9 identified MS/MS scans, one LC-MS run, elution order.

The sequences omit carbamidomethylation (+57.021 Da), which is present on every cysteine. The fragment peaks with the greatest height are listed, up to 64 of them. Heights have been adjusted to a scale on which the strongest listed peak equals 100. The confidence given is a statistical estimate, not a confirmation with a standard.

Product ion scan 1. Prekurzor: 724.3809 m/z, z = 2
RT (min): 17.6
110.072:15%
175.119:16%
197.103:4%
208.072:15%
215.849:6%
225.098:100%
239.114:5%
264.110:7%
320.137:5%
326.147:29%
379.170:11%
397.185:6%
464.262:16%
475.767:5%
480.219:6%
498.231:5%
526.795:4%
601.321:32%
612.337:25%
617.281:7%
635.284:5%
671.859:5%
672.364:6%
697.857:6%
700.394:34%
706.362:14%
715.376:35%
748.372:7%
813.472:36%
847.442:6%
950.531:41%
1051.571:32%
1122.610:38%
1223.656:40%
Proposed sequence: SHTATHLVHAAFR
Confidence: 99%
Next best: nothing close
Cleavages seen: 9 of 12
From protein: Alanine--tRNA ligase (alaS, Q0RF65)
Assignments:
175.119	y1
464.262	y4
601.321	y5
700.394	y6
813.472	y7
950.531	y8
475.767	y8^2
1051.571	y9
1122.610	y10
1223.656	y11
612.337	y11^2
225.098	b2
326.147	b3
397.185	b4
498.231	b5
635.284	b6
748.372	b7
847.442	b8
671.859	y12-H2O^2
379.170	b4-H2O
480.219	b5-H2O
617.281	b6-H2O
197.103	a2
715.376	p-H2O^2
239.114	internal HT
110.072	Imm-H
672.364	y12-H2O^2 13C

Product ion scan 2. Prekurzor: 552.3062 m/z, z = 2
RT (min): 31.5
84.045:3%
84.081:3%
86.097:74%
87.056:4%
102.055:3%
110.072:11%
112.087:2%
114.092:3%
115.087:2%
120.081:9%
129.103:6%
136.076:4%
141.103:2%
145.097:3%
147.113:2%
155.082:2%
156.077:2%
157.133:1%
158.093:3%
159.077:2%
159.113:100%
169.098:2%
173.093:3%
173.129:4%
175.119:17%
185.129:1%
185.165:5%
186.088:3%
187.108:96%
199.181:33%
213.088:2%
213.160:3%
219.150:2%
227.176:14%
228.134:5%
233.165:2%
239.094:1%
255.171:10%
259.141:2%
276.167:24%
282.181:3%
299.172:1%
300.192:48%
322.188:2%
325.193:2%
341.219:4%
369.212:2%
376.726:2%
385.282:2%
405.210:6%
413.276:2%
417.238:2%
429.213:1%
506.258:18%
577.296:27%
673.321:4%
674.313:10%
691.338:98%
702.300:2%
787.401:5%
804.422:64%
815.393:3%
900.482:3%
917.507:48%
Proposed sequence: SVLLNATETR
Confidence: 99%
Next best: nothing close
Cleavages seen: 8 of 9
From protein: Flavin-dependent thymidylate synthase (thyX, Q0RDU1)
Assignments:
175.119	y1
276.167	y2
405.210	y3
506.258	y4
577.296	y5
691.338	y6
804.422	y7
917.507	y8
187.108	b2
300.192	b3
413.276	b4
158.093	y1-NH3
259.141	y2-NH3
673.321	y6-H2O
674.313	y6-NH3
787.401	y7-NH3
900.482	y8-NH3
169.098	b2-H2O
282.181	b3-H2O
159.113	a2
385.282	a4
145.097	internal AT-CO
155.082	internal AT-H2O
173.093	internal AT
185.165	internal VL-CO
186.088	internal NA
199.181	internal LL-CO
213.160	internal VL
227.176	internal LL
228.134	internal LN
299.172	internal LNA
341.219	internal LLN
84.045	Imm-E-H2O
86.097	Imm-L/I
87.056	Imm-N
102.055	Imm-E
112.087	Imm-R-NH3

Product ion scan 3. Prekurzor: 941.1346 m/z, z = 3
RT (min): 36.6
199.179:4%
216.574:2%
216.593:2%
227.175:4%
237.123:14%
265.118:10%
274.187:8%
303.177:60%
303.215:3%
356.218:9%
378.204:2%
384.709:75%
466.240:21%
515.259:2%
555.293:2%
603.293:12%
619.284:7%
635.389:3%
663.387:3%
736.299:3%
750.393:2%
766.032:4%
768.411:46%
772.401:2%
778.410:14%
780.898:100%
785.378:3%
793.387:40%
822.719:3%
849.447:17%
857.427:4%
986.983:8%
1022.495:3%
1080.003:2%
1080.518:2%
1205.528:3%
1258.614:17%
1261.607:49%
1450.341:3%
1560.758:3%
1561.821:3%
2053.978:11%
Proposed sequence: LLEIGHDAPEADPPGAVAGQDPRPDQR
Confidence: 90%
Next best: nothing close
Cleavages seen: 9 of 26
From protein: Cyclohex-1-ene-1-carboxylate:CoA ligase (FRAAL3497, Q0RK20)
Assignments:
303.177	y2
515.259	y4
768.411	y6
384.709	y6^2
780.898	y15^2
986.983	y19^2
1022.495	y20^2
1080.003	y21^2
227.175	b2
356.218	b3
663.387	b6
778.410	b7
849.447	b8
1261.607	b12
2053.978	b21
750.393	y6-H2O
199.179	a2
635.389	a6
466.240	internal DPRP

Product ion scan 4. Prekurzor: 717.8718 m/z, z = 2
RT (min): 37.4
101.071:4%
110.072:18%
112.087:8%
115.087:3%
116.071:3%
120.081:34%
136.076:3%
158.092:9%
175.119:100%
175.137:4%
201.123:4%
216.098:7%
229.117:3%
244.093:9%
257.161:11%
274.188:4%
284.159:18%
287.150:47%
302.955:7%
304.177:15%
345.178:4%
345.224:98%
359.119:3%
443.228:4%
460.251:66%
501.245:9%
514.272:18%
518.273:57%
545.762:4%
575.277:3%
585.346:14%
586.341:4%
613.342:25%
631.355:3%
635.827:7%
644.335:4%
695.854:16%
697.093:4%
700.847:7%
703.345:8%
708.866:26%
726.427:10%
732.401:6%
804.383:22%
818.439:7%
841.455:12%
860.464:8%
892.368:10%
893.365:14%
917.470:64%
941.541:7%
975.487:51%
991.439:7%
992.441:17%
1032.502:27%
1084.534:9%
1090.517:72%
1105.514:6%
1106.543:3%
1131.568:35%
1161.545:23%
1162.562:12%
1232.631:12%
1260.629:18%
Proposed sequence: FRVDLTQDDAVR
Confidence: 99%
Next best: nothing close
Cleavages seen: 11 of 11
From protein: Proteasome subunit beta (prcB, Q0RLT7)
Assignments:
175.119	y1
274.188	y2
345.224	y3
460.251	y4
575.277	y5
703.345	y6
804.383	y7
917.470	y8
1032.502	y9
1131.568	y10
644.335	y11^2
304.177	b2
518.273	b4
631.355	b5
732.401	b6
860.464	b7
975.487	b8
1090.517	b9
545.762	b9^2
1161.545	b10
1260.629	b11
158.092	y1-NH3
257.161	y2-NH3
443.228	y4-NH3
635.827	y11-NH3^2
287.150	b2-NH3
501.245	b4-NH3
613.342	b5-H2O
1232.631	a11
708.866	p-H2O^2
201.123	internal DL-CO
216.098	internal QD-CO
229.117	internal DL
244.093	internal QD
359.119	internal QDD
101.071	Imm-Q
112.087	Imm-R-NH3
120.081	Imm-F

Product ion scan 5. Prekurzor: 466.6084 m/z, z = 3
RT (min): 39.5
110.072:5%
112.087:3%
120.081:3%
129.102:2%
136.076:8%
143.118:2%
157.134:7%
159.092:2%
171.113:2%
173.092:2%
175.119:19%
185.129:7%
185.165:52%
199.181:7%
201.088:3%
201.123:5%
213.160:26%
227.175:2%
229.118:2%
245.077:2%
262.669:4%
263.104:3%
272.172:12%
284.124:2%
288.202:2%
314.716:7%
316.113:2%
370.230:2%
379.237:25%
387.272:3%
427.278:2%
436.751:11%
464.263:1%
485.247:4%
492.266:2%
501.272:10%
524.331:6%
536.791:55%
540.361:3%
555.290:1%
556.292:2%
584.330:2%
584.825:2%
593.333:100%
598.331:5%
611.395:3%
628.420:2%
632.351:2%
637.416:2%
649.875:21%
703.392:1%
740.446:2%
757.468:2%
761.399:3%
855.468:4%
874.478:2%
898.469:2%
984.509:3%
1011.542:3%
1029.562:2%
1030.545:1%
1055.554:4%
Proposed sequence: NRVDLYLHVLR
Confidence: 90%
Next best: nothing close
Cleavages seen: 7 of 10
From protein: Uncharacterized protein (FRAAL1241, Q0RRB8)
Assignments:
175.119	y1
288.202	y2
387.272	y3
524.331	y4
262.669	y4^2
637.416	y5
485.247	b4
598.331	b5
761.399	b6
874.478	b7
1011.542	b8
110.072	Imm-H
112.087	Imm-R-NH3
136.076	Imm-Y

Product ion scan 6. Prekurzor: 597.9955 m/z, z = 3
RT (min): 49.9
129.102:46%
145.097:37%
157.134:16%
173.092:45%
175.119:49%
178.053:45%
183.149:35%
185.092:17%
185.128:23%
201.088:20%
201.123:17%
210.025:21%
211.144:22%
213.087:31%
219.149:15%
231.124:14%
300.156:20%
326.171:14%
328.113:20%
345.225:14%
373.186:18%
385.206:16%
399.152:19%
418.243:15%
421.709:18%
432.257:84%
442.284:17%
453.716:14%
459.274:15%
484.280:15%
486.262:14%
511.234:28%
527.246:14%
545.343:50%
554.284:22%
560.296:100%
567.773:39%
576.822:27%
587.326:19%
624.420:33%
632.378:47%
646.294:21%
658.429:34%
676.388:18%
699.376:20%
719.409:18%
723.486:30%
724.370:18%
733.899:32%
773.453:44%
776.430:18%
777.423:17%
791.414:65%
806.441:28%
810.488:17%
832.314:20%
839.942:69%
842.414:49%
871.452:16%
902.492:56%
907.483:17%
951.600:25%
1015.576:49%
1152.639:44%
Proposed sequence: LPDDAKHLEDLISVAR
Confidence: 90%
Next best: nothing close
Cleavages seen: 13 of 15
From protein: Ribosome-binding factor A (rbfA, Q0RDS6)
Assignments:
175.119	y1
345.225	y3
432.257	y4
545.343	y5
658.429	y6
773.453	y7
902.492	y8
1015.576	y9
1152.639	y10
576.822	y10^2
676.388	y12^2
733.899	y13^2
791.414	y14^2
839.942	y15^2
560.296	y15^3
211.144	b2
326.171	b3
567.773	b10^2
724.370	b13^2
183.149	a2
185.092	internal PD-CO
201.123	internal IS
213.087	internal PD
328.113	internal PDD
399.152	internal PDDA
527.246	internal PDDAK
Probably mixed in: TAIAEVNADTSSPFQLK (3+, m/z 597.98): b2 173.092, y5 632.378, y6 719.409, y7 806.441, y8 907.483

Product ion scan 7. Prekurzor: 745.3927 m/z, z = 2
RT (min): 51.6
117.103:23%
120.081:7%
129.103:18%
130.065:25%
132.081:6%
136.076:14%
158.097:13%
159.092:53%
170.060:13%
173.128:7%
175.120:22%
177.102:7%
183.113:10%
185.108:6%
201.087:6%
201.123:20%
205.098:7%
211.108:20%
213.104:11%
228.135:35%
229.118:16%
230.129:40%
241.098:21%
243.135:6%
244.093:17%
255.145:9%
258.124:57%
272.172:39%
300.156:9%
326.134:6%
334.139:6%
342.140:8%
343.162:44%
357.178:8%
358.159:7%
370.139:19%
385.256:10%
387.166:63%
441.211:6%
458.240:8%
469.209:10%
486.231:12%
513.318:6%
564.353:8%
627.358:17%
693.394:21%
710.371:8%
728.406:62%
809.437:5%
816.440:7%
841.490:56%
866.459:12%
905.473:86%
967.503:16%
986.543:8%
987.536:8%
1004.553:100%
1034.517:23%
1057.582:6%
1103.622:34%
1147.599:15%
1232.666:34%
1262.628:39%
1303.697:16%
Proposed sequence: WAEVYITNQLPR
Confidence: 99%
Next best: nothing close
Cleavages seen: 11 of 11
From protein: Formyl-CoA transferase (FRAAL0382, Q0RTP0)
Assignments:
175.120	y1
272.172	y2
385.256	y3
513.318	y4
627.358	y5
728.406	y6
841.490	y7
1004.553	y8
1103.622	y9
1232.666	y10
1303.697	y11
258.124	b2
387.166	b3
486.231	b4
255.145	y2-NH3
986.543	y8-H2O
230.129	a2
458.240	a4
201.087	internal AE
201.123	internal EV-CO
211.108	internal EV-H2O
229.118	internal EV
300.156	internal AEV
136.076	Imm-Y
159.092	Imm-W

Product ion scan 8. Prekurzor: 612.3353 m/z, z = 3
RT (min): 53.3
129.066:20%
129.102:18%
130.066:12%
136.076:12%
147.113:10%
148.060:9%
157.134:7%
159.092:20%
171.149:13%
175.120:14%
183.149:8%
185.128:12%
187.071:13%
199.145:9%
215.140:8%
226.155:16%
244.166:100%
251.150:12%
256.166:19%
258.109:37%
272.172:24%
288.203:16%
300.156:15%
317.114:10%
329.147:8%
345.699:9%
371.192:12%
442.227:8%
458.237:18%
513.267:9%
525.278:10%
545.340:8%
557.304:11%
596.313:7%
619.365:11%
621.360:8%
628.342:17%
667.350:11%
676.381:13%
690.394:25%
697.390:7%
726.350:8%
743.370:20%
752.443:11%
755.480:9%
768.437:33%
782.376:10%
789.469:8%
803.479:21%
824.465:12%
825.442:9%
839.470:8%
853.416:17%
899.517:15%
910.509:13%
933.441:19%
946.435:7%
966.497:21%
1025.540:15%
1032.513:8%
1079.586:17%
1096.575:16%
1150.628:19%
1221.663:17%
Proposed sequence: AGELAALLADAAPGRVDPK
Confidence: 90%
Next best: nothing close
Cleavages seen: 13 of 18
From protein: L-allo-threonine aldolase, PLP-dependent (itaE, Q0RTN8)
Assignments:
147.113	y1
244.166	y2
768.437	y7
839.470	y8
910.509	y9
1025.540	y10
1096.575	y11
697.390	y14^2
129.066	b2
258.109	b3
371.192	b4
442.227	b5
513.267	b6
1221.663	b14
129.102	y1-H2O
226.155	y2-H2O
256.166	internal LAA
300.156	internal GEL
329.147	internal ADAA
525.278	internal PGRVD

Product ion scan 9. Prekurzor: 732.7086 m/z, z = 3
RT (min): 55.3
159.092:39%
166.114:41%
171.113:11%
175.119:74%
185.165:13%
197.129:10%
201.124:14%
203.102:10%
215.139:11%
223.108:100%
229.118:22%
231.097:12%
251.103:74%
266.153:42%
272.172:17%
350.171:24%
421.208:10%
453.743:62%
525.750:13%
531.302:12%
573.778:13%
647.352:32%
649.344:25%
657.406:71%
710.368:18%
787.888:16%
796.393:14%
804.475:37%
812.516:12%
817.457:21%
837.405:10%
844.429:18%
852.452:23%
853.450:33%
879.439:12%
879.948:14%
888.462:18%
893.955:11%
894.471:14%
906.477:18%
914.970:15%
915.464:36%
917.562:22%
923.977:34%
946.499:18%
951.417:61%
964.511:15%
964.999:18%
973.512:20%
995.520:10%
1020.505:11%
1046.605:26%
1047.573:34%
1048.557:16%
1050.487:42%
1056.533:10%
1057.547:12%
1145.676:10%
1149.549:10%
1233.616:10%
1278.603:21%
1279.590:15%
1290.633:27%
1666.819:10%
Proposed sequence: SYVAAIGDRLEDFLDAERR
Confidence: 99%
Next best: nothing close
Cleavages seen: 9 of 18
From protein: Methyltransferase type 11 domain-containing protein (FRAAL0970, Q0RS29)
Assignments:
175.119	y1
166.114	y2^2
531.302	y4
266.153	y4^2
906.477	y7
453.743	y7^2
710.368	y11^2
796.393	y13^2
888.462	y15^2
923.977	y16^2
973.512	y17^2
649.344	y17^3
251.103	b2
350.171	b3
421.208	b4
1290.633	b12
787.888	y13-NH3^2
844.429	y14-NH3^2
879.439	y15-H2O^2
879.948	y15-NH3^2
914.970	y16-H2O^2
964.511	y17-H2O^2
964.999	y17-NH3^2
915.464	b9-H2O
223.108	a2
171.113	internal VA
201.124	internal LD-CO
229.118	internal LD

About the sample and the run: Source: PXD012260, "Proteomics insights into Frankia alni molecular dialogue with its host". The biological material was derived from Frankia alni ACN14a. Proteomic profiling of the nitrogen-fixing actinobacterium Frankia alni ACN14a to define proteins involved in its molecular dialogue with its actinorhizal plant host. The peptides come from proteins digested with trypsin. MS/MS acquired on Q Exactive.